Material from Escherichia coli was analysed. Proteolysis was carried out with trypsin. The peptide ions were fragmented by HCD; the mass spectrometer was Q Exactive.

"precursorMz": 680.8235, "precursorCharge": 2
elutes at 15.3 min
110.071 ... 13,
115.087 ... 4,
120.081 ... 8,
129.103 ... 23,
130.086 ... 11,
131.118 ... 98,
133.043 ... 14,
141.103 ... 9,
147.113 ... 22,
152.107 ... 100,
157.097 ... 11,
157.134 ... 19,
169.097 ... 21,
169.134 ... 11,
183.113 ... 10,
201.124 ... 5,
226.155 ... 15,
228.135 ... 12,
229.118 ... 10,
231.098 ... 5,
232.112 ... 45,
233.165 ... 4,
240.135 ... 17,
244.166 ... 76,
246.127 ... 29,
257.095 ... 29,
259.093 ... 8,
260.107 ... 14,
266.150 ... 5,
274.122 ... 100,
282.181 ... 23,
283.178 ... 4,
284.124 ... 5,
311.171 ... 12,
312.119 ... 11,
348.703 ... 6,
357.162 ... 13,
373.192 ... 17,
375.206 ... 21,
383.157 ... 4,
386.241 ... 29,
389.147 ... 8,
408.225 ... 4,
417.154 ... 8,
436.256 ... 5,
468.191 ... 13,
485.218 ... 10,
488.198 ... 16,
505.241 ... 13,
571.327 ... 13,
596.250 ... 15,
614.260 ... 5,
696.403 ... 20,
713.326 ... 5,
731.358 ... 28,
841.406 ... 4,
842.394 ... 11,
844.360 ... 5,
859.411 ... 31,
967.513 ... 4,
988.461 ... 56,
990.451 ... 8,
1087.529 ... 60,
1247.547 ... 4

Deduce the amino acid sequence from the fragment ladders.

The precursor, m/z 680.8235 with charge state 2+, has neutral mass 1359.632 Da.

The y series is read from the C-terminus and starts from water plus a proton (19.018):
y1 147.113: +128.095 = K
y2 244.166: +97.053 = P
y3 375.206: +131.040 = M
y? 571.327: +196.121 = a gap, perhaps P + V
y? 731.358: +160.031 = C(+57.02)
y? 859.411: +128.053 = Q
y? 988.461: +129.050 = E
y? 1087.529: +99.068 = V
y? 1247.547: +160.018 = C(+57.02)
Whole peptide (MH+) minus the last y ion: 113.09 = L/I

Take a proton (1.007) as the start and read the b series from the N-terminus:
b2 274.122: +273.115 = a gap, perhaps C(+57.02) + L/I, or S + W
b3 373.192: +99.070 = V

Together the steps give LC(+57.02)VEQC(+57.02){196.121}MPK, with each open stretch written as its mass. Read L as L or I.

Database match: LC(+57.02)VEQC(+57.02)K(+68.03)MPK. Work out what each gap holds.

196.121 = K(+68.03) (calculated 196.121)
Calculated mass 1359.635 Da; observed 1359.632 Da.

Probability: 0.99
Annotation: 129.103 = y1-H2O | 130.086 = y1-NH3 | 133.043 = imm C(cam) | 147.113 = y1 | 226.155 = y2-H2O | 244.166 = y2 | 246.127 = a2 | 274.122 = b2 | 373.192 = b3 | 375.206 = y3 | 389.147 = int. C(+57.02)VE | 485.218 = int. QC(+57.02)K(+68.03) | 488.198 = int. C(+57.02)K(+68.03)M | 571.327 = y4 | 614.260 = int. EQC(+57.02)K(+68.03) | 731.358 = y5 | 842.394 = y6-NH3 | 859.411 = y6 | 988.461 = y7 | 1087.529 = y8 | 1247.547 = y9